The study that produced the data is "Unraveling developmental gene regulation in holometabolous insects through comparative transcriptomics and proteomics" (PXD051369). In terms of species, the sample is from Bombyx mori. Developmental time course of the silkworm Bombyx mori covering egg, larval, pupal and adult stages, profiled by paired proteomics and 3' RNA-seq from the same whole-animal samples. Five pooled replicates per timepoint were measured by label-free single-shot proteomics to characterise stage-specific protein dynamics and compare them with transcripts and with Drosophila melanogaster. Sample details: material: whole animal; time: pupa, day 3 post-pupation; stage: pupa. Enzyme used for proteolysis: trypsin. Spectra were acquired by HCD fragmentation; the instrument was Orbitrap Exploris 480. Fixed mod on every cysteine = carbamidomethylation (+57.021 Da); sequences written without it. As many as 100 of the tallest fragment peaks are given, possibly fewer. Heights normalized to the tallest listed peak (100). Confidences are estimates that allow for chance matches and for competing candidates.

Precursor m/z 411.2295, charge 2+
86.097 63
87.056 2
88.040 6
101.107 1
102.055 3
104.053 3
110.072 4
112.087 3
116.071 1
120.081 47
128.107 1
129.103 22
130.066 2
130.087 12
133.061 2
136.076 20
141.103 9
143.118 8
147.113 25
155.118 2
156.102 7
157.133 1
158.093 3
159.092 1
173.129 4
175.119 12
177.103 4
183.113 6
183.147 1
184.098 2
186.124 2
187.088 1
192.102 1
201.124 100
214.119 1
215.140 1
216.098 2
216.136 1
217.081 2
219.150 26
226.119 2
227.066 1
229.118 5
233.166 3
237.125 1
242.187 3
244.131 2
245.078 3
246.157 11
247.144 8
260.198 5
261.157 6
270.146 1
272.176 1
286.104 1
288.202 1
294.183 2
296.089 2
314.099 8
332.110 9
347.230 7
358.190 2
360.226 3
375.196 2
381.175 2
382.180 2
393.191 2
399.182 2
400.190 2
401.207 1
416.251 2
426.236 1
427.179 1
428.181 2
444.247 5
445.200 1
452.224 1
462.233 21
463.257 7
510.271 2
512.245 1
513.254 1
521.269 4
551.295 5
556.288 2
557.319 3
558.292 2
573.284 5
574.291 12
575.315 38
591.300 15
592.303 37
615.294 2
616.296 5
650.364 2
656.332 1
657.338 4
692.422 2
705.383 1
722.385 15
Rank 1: VFISEAR 98%
PTMs: none; Elemental formula: C37H60N10O11; Calculated monoisotopic mass: 820.4443 Da; Precursor error: +0.2 ppm; Bond coverage: 6 of 6; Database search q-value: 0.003; Protein match: GBP (101744356, A0A172QP84); Neutral mass: 820.444 Da
What each peak is: 86.097 imm(L/I); 102.055 imm(E); 112.087 imm(R-17); 120.081 imm(F); 158.093 y(1)-17; 175.119 y(1); 219.150 a(2); 246.157 y(2); 247.144 b(2); 360.226 b(3); 375.196 y(3); 445.200 y(4)-17; 462.233 y(4); 558.292 b(5)-18; 575.315 y(5); 722.385 y(6)